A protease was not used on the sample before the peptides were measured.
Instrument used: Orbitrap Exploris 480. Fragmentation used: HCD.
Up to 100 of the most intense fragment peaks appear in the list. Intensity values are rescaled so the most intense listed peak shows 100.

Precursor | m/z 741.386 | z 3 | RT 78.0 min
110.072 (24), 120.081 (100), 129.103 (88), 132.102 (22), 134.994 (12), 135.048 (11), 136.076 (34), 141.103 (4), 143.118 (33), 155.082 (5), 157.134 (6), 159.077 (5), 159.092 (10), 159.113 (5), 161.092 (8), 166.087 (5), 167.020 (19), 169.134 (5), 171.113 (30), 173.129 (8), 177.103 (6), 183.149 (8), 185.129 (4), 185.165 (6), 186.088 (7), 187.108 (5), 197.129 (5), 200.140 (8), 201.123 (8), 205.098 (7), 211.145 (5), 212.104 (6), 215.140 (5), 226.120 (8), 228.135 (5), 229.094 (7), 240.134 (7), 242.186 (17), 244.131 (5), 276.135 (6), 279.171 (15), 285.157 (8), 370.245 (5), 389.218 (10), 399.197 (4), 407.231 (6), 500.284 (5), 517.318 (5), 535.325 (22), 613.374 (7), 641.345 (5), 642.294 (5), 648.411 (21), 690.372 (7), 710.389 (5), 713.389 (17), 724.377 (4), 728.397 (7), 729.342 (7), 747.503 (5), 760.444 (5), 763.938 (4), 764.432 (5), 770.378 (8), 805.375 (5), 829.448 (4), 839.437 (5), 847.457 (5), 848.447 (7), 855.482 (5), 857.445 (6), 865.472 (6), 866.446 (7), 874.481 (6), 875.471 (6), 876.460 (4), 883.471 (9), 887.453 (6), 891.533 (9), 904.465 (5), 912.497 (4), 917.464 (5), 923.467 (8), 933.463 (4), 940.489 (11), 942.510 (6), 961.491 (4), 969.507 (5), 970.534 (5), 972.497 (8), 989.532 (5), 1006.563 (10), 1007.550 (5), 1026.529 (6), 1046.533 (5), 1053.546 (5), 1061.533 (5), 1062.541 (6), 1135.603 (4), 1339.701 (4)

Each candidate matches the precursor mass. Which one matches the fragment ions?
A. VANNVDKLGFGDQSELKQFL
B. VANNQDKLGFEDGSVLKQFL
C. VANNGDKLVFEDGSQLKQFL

It's B: VANNQDKLGFEDGSVLKQFL.

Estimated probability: 99%
What each peak is:
120.081 → imm(F)
132.102 → y1
143.118 → a2
159.113 → internal-SV-CO
171.113 → b2
177.103 → internal-GF-CO
186.088 → internal-AN
187.108 → internal-SV
205.098 → internal-GF
229.094 → internal-NN
242.186 → internal-KL
244.131 → internal-DK
276.135 → internal-QF
279.171 → y2
285.157 → b3
370.245 → internal-LKQ
389.218 → y3-H2O
399.197 → b4
407.231 → y3
517.318 → y4-H2O
535.325 → y4
648.411 → y5
729.342 → b14-H2O++
770.378 → b7
848.447 → y15++
866.446 → b8-NH3
883.471 → b8
891.533 → y8
912.497 → a9
923.467 → b9-NH3
940.489 → b9
969.507 → y17++
972.497 → b18++
989.532 → y9-NH3
1006.563 → y9
1026.529 → y18++
1135.603 → y10
1339.701 → y12